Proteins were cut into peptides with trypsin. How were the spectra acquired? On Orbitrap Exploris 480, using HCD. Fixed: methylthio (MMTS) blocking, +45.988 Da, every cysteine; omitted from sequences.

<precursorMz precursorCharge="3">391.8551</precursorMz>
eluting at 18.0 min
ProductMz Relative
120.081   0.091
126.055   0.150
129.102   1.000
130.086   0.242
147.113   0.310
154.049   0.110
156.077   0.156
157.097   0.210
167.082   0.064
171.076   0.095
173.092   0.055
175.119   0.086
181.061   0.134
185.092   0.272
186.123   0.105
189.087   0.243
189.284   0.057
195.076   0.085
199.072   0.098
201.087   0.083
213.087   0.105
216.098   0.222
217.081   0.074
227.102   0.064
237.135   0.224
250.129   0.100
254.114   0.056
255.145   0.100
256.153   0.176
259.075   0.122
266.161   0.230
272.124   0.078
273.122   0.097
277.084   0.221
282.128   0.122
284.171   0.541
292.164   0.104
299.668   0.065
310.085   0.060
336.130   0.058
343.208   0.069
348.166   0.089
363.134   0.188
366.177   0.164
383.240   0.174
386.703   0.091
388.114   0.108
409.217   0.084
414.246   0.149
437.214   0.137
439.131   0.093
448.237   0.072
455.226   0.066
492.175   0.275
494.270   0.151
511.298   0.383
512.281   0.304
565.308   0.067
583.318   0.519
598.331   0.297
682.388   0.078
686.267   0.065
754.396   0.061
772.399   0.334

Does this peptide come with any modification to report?
Yes. To be listed: oxidation on M3.

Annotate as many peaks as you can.
y(1)+	147.113
y(2)+	284.171
y(3)+	383.240
y(4)+	512.281
y(5)+	583.318
y(5)++	292.164
y(6)+	682.388
b(2)+	216.098
b(3)+	363.134
b(4)+	492.175
y(1)-H2O+	129.102
y(1)-NH3+	130.086
y(2)-H2O+	266.161
y(4)-H2O+	494.270
y(5)-H2O+	565.308
b(2)-NH3+	199.072
EVH-H2O internal	348.166
EVH internal	366.177
AEVH internal	437.214

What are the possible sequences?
{"SQM(ox)EVAEVHK": "99%"}

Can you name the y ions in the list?
y1, y2, y3, y4, y5 and y6.

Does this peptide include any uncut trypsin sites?
It has none.

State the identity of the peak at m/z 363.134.
Ion: b(3)+. m/z: 363.134. Corresponds to the first 3 residues (SQM), charge 1+.